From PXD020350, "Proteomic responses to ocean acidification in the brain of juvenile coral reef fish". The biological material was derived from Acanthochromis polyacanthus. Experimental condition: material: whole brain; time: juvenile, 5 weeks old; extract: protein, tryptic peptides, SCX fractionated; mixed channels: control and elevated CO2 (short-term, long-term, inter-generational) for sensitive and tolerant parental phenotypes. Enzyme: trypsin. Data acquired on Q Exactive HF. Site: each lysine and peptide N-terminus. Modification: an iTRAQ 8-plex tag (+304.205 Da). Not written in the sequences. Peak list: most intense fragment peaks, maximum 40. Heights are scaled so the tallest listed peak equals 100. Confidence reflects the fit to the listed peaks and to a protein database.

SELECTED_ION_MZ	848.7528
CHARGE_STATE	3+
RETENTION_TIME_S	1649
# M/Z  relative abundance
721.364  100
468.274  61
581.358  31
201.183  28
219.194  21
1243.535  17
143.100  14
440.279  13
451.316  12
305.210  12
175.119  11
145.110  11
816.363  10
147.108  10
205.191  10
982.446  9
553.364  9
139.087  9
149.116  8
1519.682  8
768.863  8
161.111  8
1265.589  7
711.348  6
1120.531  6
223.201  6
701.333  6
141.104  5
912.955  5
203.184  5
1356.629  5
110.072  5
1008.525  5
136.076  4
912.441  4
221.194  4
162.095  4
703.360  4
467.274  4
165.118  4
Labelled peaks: 175.119: y1 +R; 721.364: y7; 1265.589: y13; 711.348: y14++ +R; 768.863: y15++ +D; 982.446: y20++; 468.274: b1 +Y; 581.358: b2 +I; 1008.525: b7; 912.441: b15++; 1519.682: y15-NH3; 440.279: a1; 553.364: a2; 136.076: imm Y; 305.210: whole tag
First choice: YIPGSADDRPGFGADPFTGSGR
Reliability: 0.90
Elemental formula: C105[13C]7H166N31[15N]O36 | Monoisotopic mass: 2543.2348 Da | Precursor error: +0.7 ppm | Backbone bonds with an ion: 7 of 21 | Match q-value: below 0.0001 | Taxon: Acanthochromis polyacanthus | Observed mass: 2543.237 Da | Order not fixed by the main ion series: P3-D7, P10-D15, P16-G21